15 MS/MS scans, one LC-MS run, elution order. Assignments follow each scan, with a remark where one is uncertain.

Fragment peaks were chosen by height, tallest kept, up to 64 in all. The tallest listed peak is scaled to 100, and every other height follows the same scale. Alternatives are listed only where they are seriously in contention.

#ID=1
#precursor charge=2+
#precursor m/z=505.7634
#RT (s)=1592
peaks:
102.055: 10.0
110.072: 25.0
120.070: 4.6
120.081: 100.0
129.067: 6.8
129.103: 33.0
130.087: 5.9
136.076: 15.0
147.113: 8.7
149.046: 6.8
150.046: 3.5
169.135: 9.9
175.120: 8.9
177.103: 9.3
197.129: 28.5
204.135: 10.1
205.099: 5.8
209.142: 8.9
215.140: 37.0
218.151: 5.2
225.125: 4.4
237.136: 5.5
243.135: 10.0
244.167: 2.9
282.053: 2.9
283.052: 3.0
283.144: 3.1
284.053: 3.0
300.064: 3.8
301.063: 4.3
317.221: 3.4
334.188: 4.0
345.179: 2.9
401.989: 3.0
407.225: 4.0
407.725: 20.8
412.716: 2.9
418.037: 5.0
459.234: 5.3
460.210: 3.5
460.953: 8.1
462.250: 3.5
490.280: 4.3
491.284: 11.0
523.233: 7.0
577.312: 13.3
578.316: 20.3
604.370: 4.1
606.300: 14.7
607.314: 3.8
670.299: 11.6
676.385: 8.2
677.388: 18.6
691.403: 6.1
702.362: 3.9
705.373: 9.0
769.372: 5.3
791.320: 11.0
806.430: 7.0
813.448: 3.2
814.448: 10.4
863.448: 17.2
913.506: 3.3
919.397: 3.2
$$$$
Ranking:
#1 FGN(+0.98)SISSVAK (99%)
Molecular formula: C44H71N11O16
Theoretical neutral mass: 1009.5080 Da
Precursor mass error: +4.2 ppm
Protein match: Mitochondrial glycine transporter YMC1 (YMC1, P32331)
Peak annotations: 120.08: imm. F | 129.10: y1-H2O | 130.09: y1-NH3 | 147.11: y1 | 177.10: a2 | 205.10: b2 | 218.15: y2 | 317.22: y3 | 345.18: internal-SSVA | 491.28: y5 | 604.37: y6 | 691.40: y7 | 806.43: y8 | 863.45: y9

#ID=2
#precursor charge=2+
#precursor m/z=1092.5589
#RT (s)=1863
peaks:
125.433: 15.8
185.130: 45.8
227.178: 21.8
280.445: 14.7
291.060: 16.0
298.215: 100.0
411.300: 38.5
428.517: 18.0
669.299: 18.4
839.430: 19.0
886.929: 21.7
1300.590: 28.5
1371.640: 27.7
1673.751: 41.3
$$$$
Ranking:
#1 ALLIVSNTAGSNSDKDYSQAK as its M+2 isotope (45%)
#2 ALLIVSN(+0.98)TAGSNSDKDYSQAK as its M+1 isotope (10%)
Peak annotations (top candidate): 185.13: b2 | 227.18: internal-LL | 298.22: b3 | 411.30: b4 | 839.43: y7

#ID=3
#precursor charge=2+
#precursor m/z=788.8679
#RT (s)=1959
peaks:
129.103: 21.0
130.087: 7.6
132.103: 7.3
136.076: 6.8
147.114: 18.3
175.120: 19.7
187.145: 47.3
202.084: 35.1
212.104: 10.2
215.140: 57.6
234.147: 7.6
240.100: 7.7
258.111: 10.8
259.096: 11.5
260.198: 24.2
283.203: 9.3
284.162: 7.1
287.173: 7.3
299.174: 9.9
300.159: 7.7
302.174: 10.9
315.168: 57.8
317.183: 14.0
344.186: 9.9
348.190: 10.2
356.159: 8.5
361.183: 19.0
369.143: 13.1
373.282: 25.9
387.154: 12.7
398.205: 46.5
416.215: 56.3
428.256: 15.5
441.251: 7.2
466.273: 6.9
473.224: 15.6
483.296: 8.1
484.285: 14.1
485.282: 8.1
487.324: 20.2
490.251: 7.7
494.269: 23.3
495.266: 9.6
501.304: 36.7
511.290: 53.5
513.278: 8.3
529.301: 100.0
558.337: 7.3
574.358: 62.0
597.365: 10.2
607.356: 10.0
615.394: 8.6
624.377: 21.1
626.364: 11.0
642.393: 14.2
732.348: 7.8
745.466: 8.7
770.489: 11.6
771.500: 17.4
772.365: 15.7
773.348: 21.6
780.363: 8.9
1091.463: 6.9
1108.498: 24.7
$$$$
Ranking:
#1 NPSGLPDSPLNDNSK, carrying a sodium ion in place of a proton (+21.982 Da) at an undetermined site (40%)
Peak annotations: 129.10: y1-H2O | 130.09: y1-NH3 | 147.11: y1 | 212.10: b2 | 234.15: y2 | 348.19: y3 | 356.16: b4 | 780.36: precursor-NH3^2 | 1091.46: y10-NH3 | 1108.50: y10

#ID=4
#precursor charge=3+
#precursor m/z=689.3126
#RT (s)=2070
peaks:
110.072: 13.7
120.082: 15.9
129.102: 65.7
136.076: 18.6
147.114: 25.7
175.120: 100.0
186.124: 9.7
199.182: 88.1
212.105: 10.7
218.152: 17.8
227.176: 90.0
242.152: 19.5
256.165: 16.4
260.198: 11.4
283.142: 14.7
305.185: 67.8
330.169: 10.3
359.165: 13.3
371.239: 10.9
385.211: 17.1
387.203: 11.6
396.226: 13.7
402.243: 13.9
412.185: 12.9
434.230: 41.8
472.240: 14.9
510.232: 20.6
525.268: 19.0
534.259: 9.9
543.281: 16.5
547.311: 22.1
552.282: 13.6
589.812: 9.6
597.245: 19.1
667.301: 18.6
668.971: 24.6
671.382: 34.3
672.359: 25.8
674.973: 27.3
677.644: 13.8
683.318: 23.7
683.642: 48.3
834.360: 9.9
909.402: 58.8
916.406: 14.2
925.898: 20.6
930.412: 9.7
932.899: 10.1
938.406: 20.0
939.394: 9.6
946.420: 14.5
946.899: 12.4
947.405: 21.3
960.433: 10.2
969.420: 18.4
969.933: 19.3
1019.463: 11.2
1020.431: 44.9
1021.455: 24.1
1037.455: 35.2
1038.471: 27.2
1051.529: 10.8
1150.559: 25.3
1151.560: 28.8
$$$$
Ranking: unknown

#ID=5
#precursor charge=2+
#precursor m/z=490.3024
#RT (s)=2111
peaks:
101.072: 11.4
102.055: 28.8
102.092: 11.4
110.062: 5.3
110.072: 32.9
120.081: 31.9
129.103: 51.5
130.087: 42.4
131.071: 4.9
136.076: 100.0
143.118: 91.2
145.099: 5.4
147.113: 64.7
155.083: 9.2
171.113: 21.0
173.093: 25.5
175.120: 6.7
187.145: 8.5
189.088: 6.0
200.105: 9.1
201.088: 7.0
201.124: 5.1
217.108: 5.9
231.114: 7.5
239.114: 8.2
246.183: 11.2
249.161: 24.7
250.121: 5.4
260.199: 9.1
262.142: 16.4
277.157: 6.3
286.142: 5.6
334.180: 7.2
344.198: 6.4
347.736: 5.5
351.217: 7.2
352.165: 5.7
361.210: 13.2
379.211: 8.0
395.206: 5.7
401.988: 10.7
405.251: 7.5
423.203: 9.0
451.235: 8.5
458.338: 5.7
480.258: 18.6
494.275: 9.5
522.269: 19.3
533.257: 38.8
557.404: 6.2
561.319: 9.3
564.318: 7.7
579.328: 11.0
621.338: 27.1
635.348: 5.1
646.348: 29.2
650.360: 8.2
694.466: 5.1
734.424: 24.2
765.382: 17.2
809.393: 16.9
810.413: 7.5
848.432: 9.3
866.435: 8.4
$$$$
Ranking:
#1 GLDHVVLVK (99%)
Molecular formula: C45H78N12O12
Theoretical neutral mass: 978.5862 Da
Precursor mass error: +4.1 ppm
Protein match: Probable 2-methylcitrate dehydratase (PDH1, Q12428)
Specificity: one end was not made by the enzyme
Peak annotations: 110.07: imm. H | 129.10: y1-H2O | 130.09: y1-NH3 | 143.12: a2 | 147.11: y1 | 171.11: b2 | 246.18: y2 | 286.14: b3 | 347.74: y6^2 | 352.17: internal-DHV | 395.21: a4 | 405.25: y7^2 | 423.20: b4 | 451.24: internal-DHVV | 458.34: y4 | 494.28: a5 | 522.27: b5 | 557.40: y5 | 621.34: b6 | 694.47: y6 | 734.42: b7

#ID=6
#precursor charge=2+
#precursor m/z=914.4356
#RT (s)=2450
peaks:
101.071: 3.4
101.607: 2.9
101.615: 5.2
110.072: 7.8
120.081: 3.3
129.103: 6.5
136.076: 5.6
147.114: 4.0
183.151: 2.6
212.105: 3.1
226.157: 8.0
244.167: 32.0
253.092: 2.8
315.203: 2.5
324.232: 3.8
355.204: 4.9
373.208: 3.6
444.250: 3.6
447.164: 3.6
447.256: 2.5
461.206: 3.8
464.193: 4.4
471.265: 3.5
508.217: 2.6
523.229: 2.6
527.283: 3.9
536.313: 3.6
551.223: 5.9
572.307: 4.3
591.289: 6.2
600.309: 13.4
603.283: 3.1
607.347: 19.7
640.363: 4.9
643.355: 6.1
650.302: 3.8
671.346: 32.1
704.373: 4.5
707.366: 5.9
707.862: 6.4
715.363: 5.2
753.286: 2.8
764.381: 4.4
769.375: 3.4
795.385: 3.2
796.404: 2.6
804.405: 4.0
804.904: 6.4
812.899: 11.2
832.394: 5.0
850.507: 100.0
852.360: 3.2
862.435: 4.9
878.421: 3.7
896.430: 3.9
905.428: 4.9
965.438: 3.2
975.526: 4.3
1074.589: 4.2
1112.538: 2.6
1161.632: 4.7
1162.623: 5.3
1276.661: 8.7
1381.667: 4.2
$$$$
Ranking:
#1 SDPNHDSVIFLNDEPK as its M+1 isotope (99%)
Molecular formula: C79H119N21O29
Theoretical neutral mass: 1825.8483 Da
Protein match: Tryptophan--tRNA ligase, mitochondrial (MSW1, P04803)
Peak annotations: 110.07: imm. H | 120.08: imm. F | 129.10: y1-H2O | 147.11: y1 | 226.16: y2-H2O | 244.17: y2 | 355.20: y3-H2O | 373.21: y3 | 464.19: internal-DPNH | 523.23: a5 | 551.22: b5 | 572.31: y10-H2O^2 | 707.37: y12^2 | 707.86: y12^2 isotope | 715.36: y6 | 753.29: b7 | 764.38: y13^2 | 804.41: y14-NH3^2 | 804.90: y14-NH3^2 isotope | 812.90: y14^2 | 852.36: b8 | 862.44: y7 | 905.43: precursor-NH3^2 | 965.44: b9 | 975.53: y8 | 1074.59: y9 | 1161.63: y10 | 1276.66: y11

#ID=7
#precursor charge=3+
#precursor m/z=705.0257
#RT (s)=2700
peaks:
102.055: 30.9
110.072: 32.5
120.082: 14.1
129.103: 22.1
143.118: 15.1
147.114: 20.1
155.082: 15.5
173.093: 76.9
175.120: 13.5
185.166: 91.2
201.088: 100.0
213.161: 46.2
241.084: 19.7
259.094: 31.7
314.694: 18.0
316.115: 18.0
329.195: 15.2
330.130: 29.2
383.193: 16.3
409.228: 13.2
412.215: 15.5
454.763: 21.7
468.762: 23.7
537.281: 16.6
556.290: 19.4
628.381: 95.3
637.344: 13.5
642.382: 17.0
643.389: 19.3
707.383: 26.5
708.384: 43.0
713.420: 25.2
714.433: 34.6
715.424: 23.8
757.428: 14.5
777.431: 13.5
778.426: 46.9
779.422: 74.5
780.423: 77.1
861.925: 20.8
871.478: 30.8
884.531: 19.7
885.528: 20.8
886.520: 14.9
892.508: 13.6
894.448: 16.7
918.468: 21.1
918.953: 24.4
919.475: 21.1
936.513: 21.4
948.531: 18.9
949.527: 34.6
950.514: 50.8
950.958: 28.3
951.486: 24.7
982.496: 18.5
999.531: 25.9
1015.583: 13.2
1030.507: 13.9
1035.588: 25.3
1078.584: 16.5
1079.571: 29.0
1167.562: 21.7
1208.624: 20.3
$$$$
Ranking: no peptide assigned

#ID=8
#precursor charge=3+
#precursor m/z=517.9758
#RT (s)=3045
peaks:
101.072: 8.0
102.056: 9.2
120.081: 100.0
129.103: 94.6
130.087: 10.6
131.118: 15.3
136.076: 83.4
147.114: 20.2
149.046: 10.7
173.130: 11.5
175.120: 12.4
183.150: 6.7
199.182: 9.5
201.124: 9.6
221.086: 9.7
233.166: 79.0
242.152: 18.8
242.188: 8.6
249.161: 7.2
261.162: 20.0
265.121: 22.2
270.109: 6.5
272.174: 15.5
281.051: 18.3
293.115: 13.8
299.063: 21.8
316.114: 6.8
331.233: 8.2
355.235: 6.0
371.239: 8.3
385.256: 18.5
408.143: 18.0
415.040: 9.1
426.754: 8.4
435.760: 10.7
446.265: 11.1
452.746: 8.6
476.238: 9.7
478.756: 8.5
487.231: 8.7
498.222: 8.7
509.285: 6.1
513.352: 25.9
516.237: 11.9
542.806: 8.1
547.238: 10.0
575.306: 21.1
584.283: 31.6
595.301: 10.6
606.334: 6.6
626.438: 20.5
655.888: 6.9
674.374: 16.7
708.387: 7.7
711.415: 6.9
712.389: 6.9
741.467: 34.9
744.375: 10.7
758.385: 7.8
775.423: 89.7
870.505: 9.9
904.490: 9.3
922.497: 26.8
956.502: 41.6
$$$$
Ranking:
#1 LQLLKPFKPWD(-18.01)GK (85%)
Molecular formula: C77H118N18O16
Theoretical neutral mass: 1550.8973 Da
Precursor mass error: +5.3 ppm
Protein match: Aconitate hydratase, mitochondrial (ACO1, P19414)
Peak annotations: 101.07: imm. Q | 120.08: imm. F | 129.10: y1-H2O | 130.09: y1-NH3 | 147.11: y1 | 242.15: b2 | 355.24: b3 | 478.76: y8^2 | 487.23: y4 | 542.81: y9^2 | 584.28: y5 | 655.89: y11^2 | 711.42: y12-NH3^2 | 712.39: y6 | 956.50: y8

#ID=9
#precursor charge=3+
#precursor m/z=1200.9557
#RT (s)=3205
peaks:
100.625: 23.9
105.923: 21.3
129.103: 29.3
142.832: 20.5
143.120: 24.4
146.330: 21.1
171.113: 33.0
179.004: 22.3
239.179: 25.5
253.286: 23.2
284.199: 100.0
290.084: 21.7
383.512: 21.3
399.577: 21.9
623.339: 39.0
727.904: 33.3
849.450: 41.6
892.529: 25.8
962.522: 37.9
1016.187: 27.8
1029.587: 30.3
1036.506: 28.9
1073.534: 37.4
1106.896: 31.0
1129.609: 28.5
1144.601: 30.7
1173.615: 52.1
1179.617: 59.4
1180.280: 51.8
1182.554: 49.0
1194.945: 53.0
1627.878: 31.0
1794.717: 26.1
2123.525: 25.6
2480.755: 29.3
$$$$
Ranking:
#1 VALVGDAAHTTHPLAGQGLNM(+15.99)GQTDVHGLVYALEK as its M+1 isotope (60%)
Peak annotations: 129.10: y1-H2O | 143.12: a2 | 171.11: b2 | 284.20: b3 | 623.34: y5 | 727.90: b15^2 | 892.53: y8 | 962.52: b20^2 | 1029.59: y9 | 1036.51: y19-NH3^2 | 1073.53: y20^2 | 1173.62: b12 | 1194.95: precursor-NH3^3

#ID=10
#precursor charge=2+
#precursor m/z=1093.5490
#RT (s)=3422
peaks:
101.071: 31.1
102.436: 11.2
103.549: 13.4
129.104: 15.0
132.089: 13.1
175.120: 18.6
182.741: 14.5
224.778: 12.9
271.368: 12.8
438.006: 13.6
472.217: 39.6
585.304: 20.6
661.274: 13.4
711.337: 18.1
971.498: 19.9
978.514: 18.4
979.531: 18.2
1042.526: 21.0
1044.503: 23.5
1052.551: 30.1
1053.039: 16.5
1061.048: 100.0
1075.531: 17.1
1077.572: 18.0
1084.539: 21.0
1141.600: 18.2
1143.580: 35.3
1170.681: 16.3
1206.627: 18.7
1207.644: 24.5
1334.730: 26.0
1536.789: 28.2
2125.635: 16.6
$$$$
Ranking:
#1 NTQQLSDKEVAFINQFM(+15.99)R as its M+1 isotope (90%)
Molecular formula: C94H149N27O31S
Theoretical neutral mass: 2184.0634 Da
Protein match: Meiotic sister-chromatid recombination protein 6, mitochondrial (MSC6, Q08818)
Peak annotations: 101.07: imm. Q | 175.12: y1 | 472.22: b4 | 585.30: b5 | 711.34: y5 | 971.50: y7 | 1042.53: y8 | 1044.50: b9 | 1061.05: precursor-CH4SO^2 | 1084.54: precursor-NH3^2 | 1141.60: y9 | 1143.58: b10 | 1334.73: y11-CH4SO | 1536.79: y13-CH4SO

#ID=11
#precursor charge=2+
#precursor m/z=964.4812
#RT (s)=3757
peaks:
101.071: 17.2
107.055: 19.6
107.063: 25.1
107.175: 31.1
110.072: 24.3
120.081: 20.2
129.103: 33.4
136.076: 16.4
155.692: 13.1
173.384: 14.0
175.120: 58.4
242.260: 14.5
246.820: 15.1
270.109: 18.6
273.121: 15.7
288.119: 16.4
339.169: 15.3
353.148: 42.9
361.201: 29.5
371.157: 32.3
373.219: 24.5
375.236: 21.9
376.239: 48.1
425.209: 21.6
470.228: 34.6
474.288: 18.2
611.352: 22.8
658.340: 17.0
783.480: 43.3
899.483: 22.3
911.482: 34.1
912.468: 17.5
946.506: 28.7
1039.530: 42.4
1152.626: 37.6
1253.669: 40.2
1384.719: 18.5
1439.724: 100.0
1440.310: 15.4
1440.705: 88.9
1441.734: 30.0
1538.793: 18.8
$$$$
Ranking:
#1 EGTTVGETIQNWHLWR as its M+1 isotope (99%)
Molecular formula: C86H127N25O26
Theoretical neutral mass: 1925.9384 Da
Protein match: Altered inheritance rate of mitochondria protein 25 (AIM25, P47140)
Peak annotations: 101.07: imm. Q | 110.07: imm. H | 175.12: y1 | 270.11: b3-H2O | 288.12: b3 | 361.20: y2 | 371.16: b4-H2O | 470.23: b5-H2O | 474.29: y3 | 611.35: y4 | 911.48: y6 | 1039.53: y7 | 1152.63: y8 | 1253.67: y9 | 1439.72: y11 | 1538.79: y12

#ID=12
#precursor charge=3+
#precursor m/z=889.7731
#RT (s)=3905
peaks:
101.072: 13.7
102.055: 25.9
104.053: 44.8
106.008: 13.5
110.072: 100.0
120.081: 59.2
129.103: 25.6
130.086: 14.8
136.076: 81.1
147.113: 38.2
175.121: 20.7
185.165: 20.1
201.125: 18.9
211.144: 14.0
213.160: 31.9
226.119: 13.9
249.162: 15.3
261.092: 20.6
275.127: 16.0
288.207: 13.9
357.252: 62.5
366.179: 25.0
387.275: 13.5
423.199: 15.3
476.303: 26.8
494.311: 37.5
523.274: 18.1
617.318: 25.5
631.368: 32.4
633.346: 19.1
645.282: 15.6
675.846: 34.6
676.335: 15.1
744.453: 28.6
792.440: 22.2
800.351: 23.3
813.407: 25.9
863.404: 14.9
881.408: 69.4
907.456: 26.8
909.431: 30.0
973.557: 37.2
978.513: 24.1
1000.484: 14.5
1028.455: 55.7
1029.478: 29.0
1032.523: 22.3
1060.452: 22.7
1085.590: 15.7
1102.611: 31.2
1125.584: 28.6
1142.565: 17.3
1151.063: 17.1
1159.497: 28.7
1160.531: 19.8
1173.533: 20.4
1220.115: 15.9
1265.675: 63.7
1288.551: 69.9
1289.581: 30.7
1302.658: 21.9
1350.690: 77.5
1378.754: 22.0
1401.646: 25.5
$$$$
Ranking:
#1 VEHGDLTEFMEIYETQLHHPIK as its M+1 isotope (99%)
Molecular formula: C120H180N30O37S
Theoretical neutral mass: 2665.2846 Da
Protein match: Nuclear control of ATPase protein 2 (NCA2, Q12374)
Peak annotations: 101.07: imm. Q | 102.06: imm. E | 104.05: imm. M | 110.07: imm. H | 120.08: imm. F | 129.10: y1-H2O | 130.09: y1-NH3 | 136.08: imm. Y | 147.11: y1 | 201.13: a2 | 211.14: internal-PI | 261.09: internal-ME | 275.13: internal-HH | 357.25: y3 | 366.18: b3 | 423.20: b4 | 476.30: y4-H2O | 494.31: y4 | 631.37: y5 | 633.35: y10^2 | 744.45: y6 | 813.41: y20^3 | 863.40: b8-H2O | 881.41: b8 | 973.56: y8 | 1000.48: a9 | 1028.46: b9 | 1085.59: y9-NH3 | 1102.61: y9 | 1142.57: y19-NH3^2 | 1151.06: y19^2 | 1159.50: b10 | 1265.68: y10 | 1288.55: b11 | 1378.75: y11 | 1401.65: b12

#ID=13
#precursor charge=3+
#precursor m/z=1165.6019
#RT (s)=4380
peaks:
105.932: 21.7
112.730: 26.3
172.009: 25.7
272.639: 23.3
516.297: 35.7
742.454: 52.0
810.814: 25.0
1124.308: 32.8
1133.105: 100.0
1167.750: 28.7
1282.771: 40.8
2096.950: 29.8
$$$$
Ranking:
#1 DKGIVFM(+15.99)N(+0.98)GHVEPDTNVNVQDAQLLLLNVQR as its M+1 isotope (40%)
#2 DKGIVFM(+15.99)NGHVEPDTNVN(+0.98)VQDAQLLLLNVQR as its M+1 isotope (10%)
#3 DKGIVFM(+15.99)NGHVEPDTN(+0.98)VNVQDAQLLLLNVQR as its M+1 isotope (5%)
Peak annotations (top candidate): 516.30: y4 | 742.45: y6 | 1282.77: y11

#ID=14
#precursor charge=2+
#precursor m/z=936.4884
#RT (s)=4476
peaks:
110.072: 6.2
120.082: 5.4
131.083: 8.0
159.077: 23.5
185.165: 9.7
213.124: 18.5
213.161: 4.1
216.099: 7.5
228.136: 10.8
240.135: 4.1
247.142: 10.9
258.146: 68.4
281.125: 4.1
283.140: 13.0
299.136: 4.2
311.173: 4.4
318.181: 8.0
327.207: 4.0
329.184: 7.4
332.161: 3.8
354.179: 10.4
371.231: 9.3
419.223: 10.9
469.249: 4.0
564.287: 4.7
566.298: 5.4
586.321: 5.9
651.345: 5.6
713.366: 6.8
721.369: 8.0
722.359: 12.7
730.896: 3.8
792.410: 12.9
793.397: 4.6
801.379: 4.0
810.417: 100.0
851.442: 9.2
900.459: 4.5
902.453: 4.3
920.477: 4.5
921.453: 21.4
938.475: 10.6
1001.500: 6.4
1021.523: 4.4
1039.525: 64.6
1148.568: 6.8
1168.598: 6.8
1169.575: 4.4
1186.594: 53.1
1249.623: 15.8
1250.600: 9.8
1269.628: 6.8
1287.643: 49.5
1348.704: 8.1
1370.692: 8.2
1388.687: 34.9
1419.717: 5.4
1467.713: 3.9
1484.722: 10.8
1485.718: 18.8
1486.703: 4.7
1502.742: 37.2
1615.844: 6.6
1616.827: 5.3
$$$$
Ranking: no peptide assigned

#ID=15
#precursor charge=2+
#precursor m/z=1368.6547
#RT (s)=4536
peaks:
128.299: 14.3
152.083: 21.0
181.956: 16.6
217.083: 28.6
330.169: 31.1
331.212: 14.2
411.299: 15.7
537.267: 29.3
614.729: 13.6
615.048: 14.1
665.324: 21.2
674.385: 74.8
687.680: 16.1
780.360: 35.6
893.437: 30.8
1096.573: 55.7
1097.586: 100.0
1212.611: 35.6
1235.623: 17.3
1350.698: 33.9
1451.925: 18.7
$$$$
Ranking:
#1 SELLNDPTM(+15.99)QNLQNDILDQFNEK as its M+1 isotope (85%)
Molecular formula: C115H183N31O44S
Theoretical neutral mass: 2734.2756 Da
Protein match: Probable proline--tRNA ligase, mitochondrial (AIM10, P39965)
Peak annotations: 217.08: b2 | 330.17: b3 | 537.27: y4 | 665.32: y5 | 780.36: y6 | 893.44: y7

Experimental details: This one is from Saccharomyces cerevisiae. Proteins were subjected to digestion with trypsin. Fragmentation by HCD.